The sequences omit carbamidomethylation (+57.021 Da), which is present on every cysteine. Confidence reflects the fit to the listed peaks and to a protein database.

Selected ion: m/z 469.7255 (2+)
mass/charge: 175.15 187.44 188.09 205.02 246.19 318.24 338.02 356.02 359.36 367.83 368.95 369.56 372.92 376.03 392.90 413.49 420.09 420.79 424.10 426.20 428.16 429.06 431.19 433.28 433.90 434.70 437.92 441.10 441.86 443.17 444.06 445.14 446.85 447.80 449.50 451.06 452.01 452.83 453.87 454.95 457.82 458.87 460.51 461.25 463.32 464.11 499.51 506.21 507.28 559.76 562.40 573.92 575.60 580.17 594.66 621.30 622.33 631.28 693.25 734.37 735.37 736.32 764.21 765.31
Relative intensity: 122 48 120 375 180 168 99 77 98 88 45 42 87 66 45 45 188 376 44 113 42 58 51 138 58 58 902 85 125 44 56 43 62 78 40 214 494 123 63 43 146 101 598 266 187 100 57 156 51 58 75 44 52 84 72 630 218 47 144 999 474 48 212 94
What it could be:
- GM(ox)LDM(ox)IAR: 0.99
PTMs: oxidation on M2 and oxidation on M5 | Chemical formula: C37H67N11O13S2 | Theoretical neutral mass: 937.4361 Da | Precursor error: +0.3 ppm | Intensity explained: 48% | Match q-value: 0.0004 | Observed mass: 937.436 Da | Stretches of unproven order: G1-M2
Peak identities:
y6 734.37
y5 621.30
p-18^2 460.51
y6 iso1 735.37
b2 205.02
y5 iso1 622.33
b7 764.21
y2 246.19
b3 318.24
y4 506.21
b6 693.25
b4 433.28
y1 175.15
y3 359.36
b7 iso1 765.31
y6^2 367.83
b5 580.17
y4 iso1 507.28

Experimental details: Cleaved with trypsin. Instrument = LTQ Orbitrap Velos; fragmentation = CID. Fragments were measured at unit resolution, so match them within 0.5 m/z.